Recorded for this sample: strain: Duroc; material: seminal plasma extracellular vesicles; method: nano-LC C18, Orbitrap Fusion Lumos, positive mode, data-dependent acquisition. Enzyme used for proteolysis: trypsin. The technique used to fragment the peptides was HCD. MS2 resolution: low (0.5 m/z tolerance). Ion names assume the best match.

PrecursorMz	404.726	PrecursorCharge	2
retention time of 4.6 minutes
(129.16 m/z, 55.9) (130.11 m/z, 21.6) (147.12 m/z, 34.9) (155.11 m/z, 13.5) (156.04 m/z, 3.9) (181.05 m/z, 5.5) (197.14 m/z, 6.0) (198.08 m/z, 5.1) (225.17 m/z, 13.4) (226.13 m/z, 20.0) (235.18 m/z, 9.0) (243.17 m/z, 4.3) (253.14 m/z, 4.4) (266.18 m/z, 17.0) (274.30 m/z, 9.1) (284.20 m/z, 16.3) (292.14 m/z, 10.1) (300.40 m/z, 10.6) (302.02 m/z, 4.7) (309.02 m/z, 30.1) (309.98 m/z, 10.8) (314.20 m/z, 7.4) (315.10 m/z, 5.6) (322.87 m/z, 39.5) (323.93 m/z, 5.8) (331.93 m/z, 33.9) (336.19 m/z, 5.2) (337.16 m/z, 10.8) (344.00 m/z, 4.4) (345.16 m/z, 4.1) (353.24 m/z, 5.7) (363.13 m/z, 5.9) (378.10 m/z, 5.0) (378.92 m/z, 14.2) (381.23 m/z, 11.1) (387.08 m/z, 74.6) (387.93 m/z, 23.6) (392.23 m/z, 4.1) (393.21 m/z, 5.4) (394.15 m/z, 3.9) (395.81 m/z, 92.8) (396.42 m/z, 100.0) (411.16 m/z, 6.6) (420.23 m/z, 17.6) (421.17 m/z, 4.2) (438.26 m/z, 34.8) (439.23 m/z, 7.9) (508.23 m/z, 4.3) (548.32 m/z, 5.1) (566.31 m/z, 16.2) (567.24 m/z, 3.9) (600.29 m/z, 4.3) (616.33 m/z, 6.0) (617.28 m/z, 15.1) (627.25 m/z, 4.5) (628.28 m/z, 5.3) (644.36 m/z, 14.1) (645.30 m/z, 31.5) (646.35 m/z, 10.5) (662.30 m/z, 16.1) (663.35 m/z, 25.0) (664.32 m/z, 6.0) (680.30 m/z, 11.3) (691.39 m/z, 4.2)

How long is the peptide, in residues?
Length: 7 residues.

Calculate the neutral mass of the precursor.
807.437 Da, the result of (m/z minus 1.00728) times 2.

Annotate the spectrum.
y1 147.12, y2 284.20, y3 381.23, y4 438.26, y5 566.31, y6 680.30, b2 243.17, b6 662.30, y1-H2O 129.16, y2-H2O 266.18, y4-H2O 420.23, y5-H2O 548.32, y6-NH3 663.35, b2-H2O 225.17, b2-NH3 226.13, b3-H2O 353.24, b4-NH3 411.16, b5-NH3 508.23, b6-H2O 644.36, b6-NH3 645.30, precursor-H2O^2 395.81, y4 13C 439.23, y5 13C 567.24, b6-NH3 13C 646.35, y6-NH3 13C 664.32

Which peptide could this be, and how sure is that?
QNKGPHK, 0.99

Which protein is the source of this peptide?
Carbohydrate-binding protein AQN-1 (P26322), residues 2 to 8; the same sequence is also encoded elsewhere (other genes: 2).

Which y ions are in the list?
y1, y2, y3, y4, y5 and y6.

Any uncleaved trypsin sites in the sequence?
Missed after K3; count 1.

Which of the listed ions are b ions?
b2 and b6.